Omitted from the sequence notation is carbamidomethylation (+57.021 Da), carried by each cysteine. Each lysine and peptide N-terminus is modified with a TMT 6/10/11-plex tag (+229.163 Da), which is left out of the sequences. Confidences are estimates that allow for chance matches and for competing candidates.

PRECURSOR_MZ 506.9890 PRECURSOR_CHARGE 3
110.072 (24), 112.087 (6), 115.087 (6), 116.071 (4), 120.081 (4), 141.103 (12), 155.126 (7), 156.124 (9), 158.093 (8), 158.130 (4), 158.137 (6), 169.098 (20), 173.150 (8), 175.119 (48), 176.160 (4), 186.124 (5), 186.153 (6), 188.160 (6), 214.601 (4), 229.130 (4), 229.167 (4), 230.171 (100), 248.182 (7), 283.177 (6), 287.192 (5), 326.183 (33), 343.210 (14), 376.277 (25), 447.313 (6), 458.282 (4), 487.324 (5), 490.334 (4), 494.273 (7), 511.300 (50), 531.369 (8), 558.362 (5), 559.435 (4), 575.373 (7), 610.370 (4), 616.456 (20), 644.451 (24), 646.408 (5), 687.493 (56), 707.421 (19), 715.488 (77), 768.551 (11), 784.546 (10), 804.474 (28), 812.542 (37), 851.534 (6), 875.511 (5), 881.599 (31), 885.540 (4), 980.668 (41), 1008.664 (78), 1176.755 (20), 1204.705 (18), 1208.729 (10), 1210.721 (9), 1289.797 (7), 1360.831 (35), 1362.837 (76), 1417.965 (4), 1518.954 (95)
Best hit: GKAPPVPAPAR
How sure: 99%
Runners-up: none
Theoretical neutral mass: 1517.9448 Da
Precursor mass error: +0.3 ppm
Intensity explained: 67%
From protein: Coiled-coil and C2 domain-containing protein 1A (CC2D1A, Q6P1N0)
Taxon: Homo sapiens
Measured neutral mass: 1517.945 Da
Residues the ladder does not order: P7-A8, P9-A10
Interpreted peaks: 175.119 [y1] | 343.210 [y3] | 511.300 [y5] | 610.370 [y6] | 707.421 [y7] | 804.474 [y8] | 875.511 [y9] | 287.192 [b1] | 644.451 [b2] | 715.488 [b3] | 812.542 [b4] | 1008.664 [b6] | 1176.755 [b8] | 158.093 [y1-NH3] | 229.130 [y2-NH3] | 326.183 [y3-NH3] | 494.273 [y5-NH3] | 616.456 [a2] | 687.493 [a3] | 784.546 [a4] | 980.668 [a6] | 1518.954 [prec] | 141.103 [int(AP-CO)] | 169.098 [int(AP)] | 112.087 [imm R-NH3] | 230.171 [whole tag]

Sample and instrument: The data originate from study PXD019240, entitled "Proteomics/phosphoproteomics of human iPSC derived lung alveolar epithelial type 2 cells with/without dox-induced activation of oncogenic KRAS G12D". Species: Homo sapiens. Recorded for this sample: strain: iPSC line with NKX2-1 GFP and SFTPC tdTomato reporters; material: iPSC-derived alveolar epithelial type 2 cells; genotype: doxycycline-inducible KRAS G12D in AAVS1; extract: whole proteome; tmt mix: doxycycline vs vehicle. Protease for the digest: trypsin. MS instrument: Q Exactive HF-X. Fragment peaks have been charge-reduced to 1+ wherever their charge could be determined.